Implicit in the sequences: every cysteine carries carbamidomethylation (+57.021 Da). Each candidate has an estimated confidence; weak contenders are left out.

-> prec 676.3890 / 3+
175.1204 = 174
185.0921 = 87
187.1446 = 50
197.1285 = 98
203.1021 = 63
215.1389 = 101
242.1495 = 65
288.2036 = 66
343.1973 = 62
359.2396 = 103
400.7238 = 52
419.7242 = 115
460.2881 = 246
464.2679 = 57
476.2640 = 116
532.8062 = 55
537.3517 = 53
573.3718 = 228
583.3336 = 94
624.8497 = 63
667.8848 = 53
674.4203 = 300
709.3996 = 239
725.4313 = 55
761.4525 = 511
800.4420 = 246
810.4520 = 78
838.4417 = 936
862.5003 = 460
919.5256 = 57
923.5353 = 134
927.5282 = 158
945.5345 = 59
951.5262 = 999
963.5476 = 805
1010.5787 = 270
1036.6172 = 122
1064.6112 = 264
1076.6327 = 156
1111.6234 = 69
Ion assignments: 175.12 is y(1) | 185.09 is TT-H2O internal | 187.14 is IT-CO internal | 197.13 is PV internal | 203.10 is TT internal | 215.14 is IT internal | 242.15 is LAG internal | 288.20 is y(2) | 359.24 is y(3) | 419.72 is b(8)++ | 460.29 is y(4) | 476.26 is b(9)++ | 532.81 is b(10)++ | 537.35 is b(5) | 573.37 is y(5) | 583.33 is b(11)++ | 624.85 is b(12)-H2O++ | 674.42 is y(6) | 709.40 is b(7) | 761.45 is y(7) | 810.45 is a(8) | 838.44 is b(8) | 862.50 is y(8) | 923.54 is a(9) | 945.53 is y(9)-H2O | 951.53 is b(9) | 963.55 is y(9) | 1036.62 is a(10) | 1064.61 is b(10) | 1076.63 is y(10)
Leading candidate: RPVLAGDELITTSTLTAIR, firm, 99%
Modified residues: none; Mass error: +1.4 ppm; Cleavages seen: 13 of 18; Taxon: Frankia alni; Measured neutral mass: 2026.145 Da; Residues the ladder does not order: R1-A5, G6-D7

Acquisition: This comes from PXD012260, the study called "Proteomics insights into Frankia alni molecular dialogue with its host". The sample comes from Frankia alni ACN14a. Cleaved with trypsin. MS/MS acquired on Q Exactive.